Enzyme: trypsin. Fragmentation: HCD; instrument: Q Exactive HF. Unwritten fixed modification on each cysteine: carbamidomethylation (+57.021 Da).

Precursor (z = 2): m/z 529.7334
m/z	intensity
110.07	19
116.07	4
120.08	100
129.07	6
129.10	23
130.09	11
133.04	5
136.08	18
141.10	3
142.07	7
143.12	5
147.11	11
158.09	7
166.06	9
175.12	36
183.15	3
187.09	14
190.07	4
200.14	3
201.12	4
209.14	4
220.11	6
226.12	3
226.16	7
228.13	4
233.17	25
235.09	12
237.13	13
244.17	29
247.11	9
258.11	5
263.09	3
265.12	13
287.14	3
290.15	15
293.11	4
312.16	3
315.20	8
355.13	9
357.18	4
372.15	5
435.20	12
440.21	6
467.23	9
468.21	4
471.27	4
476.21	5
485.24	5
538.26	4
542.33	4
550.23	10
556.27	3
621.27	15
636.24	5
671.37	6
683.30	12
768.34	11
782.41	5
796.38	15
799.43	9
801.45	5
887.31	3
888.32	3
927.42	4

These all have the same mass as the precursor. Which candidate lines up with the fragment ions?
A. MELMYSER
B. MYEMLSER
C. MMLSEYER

Pick C, MMLSEYER. A count of matched b and y ions gives 2 for A, 2 for B and 6 for C.

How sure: highly likely, 90%
Fragment ions: 136.08 [immonium Y]; 158.09 [y1-NH3]; 175.12 [y1]; 235.09 [a2]; 263.09 [b2]; 287.14 [y2-NH3]; 467.23 [y3]; 683.30 [y5]; 796.38 [y6]; 927.42 [y7]
Likely also present: FLQENLAPK/2 at m/z 530.30, with 147.11 [y1]; 244.17 [y2]; 315.20 [y3]; 542.33 [y5]; 671.37 [y6]; 799.43 [y7]